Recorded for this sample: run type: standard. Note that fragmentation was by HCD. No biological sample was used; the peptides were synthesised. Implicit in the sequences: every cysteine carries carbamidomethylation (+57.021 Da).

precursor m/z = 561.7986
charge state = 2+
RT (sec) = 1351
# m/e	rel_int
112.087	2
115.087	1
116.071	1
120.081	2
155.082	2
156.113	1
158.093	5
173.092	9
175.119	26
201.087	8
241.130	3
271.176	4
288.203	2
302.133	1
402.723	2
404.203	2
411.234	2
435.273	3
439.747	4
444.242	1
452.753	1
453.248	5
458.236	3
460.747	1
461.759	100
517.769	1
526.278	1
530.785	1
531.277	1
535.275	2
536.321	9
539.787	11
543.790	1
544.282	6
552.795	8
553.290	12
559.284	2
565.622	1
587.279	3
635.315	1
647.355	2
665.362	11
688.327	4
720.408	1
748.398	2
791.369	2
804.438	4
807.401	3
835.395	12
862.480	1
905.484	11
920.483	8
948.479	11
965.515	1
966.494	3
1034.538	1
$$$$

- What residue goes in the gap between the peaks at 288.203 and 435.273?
  Gap of 147.070 observed, consistent with residue mass 147.068 for phenylalanine (F).

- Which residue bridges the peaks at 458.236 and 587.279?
  A gap of 129.043 fits glutamate (E), residue mass 129.043.

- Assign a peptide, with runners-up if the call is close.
  AETRETFLR - 0.99

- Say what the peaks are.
  175.12 y1, 288.20 y2, 435.27 y3, 536.32 y4, 665.36 y5, 411.23 y6(2+), 461.76 y7(2+), 526.28 y8(2+), 201.09 b2, 302.13 b3, 458.24 b4, 587.28 b5, 688.33 b6, 835.40 b7, 948.48 b8, 158.09 y1-17, 271.18 y2-17, 647.36 y5-18, 804.44 y6-17, 402.72 y6-17(2+), 905.48 y7-17, 452.75 y7-18(2+), 453.25 y7-17(2+), 517.77 y8-17(2+), 173.09 a2, 559.28 a5, 807.40 a7, 920.48 a8, 552.80 precursor-18(2+), 553.29 precursor-17(2+), 112.09 imm. R-17, 120.08 imm. F

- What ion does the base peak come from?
  m/z 461.759 is identified as y7(2+), representing the last 7 residues (TRETFLR), charge 2+.